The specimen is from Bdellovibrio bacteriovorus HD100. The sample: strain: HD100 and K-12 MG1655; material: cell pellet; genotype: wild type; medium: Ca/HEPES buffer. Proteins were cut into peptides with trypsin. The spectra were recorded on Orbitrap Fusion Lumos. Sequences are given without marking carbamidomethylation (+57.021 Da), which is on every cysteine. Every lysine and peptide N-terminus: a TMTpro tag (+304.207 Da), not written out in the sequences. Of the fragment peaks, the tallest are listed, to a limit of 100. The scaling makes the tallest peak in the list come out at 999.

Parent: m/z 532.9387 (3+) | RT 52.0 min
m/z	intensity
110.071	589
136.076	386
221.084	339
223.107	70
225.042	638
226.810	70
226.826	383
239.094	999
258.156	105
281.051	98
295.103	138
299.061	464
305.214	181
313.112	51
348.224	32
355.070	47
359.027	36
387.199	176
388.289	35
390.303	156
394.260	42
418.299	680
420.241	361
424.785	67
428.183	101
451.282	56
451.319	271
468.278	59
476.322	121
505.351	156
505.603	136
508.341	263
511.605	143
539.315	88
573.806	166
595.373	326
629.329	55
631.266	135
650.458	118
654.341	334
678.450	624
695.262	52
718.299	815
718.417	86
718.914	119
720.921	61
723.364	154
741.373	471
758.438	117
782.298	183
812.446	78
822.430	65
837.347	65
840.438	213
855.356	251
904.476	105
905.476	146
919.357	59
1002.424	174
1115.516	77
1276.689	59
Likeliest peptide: IIFHSEDEM[+15.9949]R
Estimated confidence: confident, 98%
Monoisotopic mass: 1595.7938 Da
Precursor error: +0.3 ppm
Matched intensity: 37%
Cleavages seen: 5 of 9
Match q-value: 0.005
Organism: Bdellovibrio bacteriovorus
Measured neutral mass: 1595.794 Da
Order taken from the database: I2-F3, E6-D7, E8-R10
Fragment ions:
| m/z | ion |
|---|---|
| 110.071 | imm(H) |
| 258.156 | y2-CH4SO |
| 305.214 | intact tag |
| 387.199 | y3-CH4SO |
| 390.303 | a1 |
| 418.299 | b1 |
| 511.605 | precursor-CH4SO 3+ |
| 573.806 | b7 2+ |
| 629.329 | b8-H2O 2+ |
| 631.266 | y5-CH4SO |
| 650.458 | a3 |
| 678.450 | b3 |
| 695.262 | y5 |
| 718.299 | y6-CH4SO |
| 782.298 | y6 |
| 855.356 | y7-CH4SO |
| 919.357 | y7 |
| 1002.424 | y8-CH4SO |
| 1115.516 | y9-CH4SO |